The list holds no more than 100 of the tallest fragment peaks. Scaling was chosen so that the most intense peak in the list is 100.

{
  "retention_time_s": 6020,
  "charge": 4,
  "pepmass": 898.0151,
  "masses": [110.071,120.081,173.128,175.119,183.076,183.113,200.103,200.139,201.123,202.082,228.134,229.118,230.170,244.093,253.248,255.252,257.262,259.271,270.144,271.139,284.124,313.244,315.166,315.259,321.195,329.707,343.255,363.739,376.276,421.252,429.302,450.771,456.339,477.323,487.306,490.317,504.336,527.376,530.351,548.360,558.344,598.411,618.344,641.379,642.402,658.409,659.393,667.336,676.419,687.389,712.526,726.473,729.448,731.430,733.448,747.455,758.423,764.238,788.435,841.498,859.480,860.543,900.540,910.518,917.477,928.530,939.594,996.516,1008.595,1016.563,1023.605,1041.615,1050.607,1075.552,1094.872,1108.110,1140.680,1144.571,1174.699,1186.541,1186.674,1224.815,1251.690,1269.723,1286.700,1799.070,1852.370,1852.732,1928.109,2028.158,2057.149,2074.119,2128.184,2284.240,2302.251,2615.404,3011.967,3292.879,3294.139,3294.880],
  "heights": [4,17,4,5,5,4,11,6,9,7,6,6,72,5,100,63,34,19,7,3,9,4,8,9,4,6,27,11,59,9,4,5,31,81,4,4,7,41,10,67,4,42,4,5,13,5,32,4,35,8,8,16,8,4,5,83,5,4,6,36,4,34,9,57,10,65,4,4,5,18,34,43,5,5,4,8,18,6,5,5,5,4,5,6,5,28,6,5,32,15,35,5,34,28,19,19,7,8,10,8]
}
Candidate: (tmt)-LIAAQDSLVETAK(tmt)EEASSLSNIIAQATK(tmt)
Certainty: almost certain
Modified residues: a TMT 6/10/11-plex tag on the N-terminus, a TMT 6/10/11-plex tag on K13 and a TMT 6/10/11-plex tag on K28
Formula: C148[13C]12H273N36[15N]3O52
Mass error: +2.3 ppm
Explained intensity: 70%
Bond coverage: 24 of 27
Organism: Pisum sativum
Peak annotations:
173.128,int. SL-CO
183.113,int. SL-H2O
200.103,int. AQ
200.139,int. NI-CO
201.123,int. SL
202.082,int. SN
228.134,int. NI
229.118,int. VE
230.170,tag ion
244.093,int. QD
271.139,int. AAQ
315.166,int. LSN
315.259,a(1)+
329.707,y(4)-H2O++
343.255,b(1)+
376.276,y(1)+
429.302,int. AK(tmt)
456.339,b(2)+
477.323,y(2)+
487.306,int. K(tmt)E
527.376,b(3)+
530.351,y(3)-H2O+
548.360,y(3)+
558.344,int. AK(tmt)E
598.411,b(4)+
658.409,y(4)-H2O+
659.393,y(4)-NH3+
676.419,y(4)+
687.389,int. AK(tmt)EE
726.473,b(5)+
729.448,y(5)-H2O+
731.430,y(12)++
747.455,y(5)+
841.498,b(6)+
860.543,y(6)+
900.540,a(7)+
910.518,b(7)-H2O+
928.530,b(7)+
1023.605,b(8)-H2O+
1041.615,b(8)+
1108.110,b(17)++
1140.680,b(9)+
1174.699,y(9)+
1251.690,b(20)++
1269.723,b(10)+
1799.070,b(13)+
1928.109,b(14)+
2057.149,b(15)+
2128.184,b(16)+
2284.240,b(18)-H2O+
2302.251,b(18)+

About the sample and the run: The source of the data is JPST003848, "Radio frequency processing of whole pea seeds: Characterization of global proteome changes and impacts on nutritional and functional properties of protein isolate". This one is from Lathyrus oleraceus subsp. oleraceus. Conditions of this sample: material: seed protein isolate. The protease here was trypsin. Mass spectrometer: Q Exactive.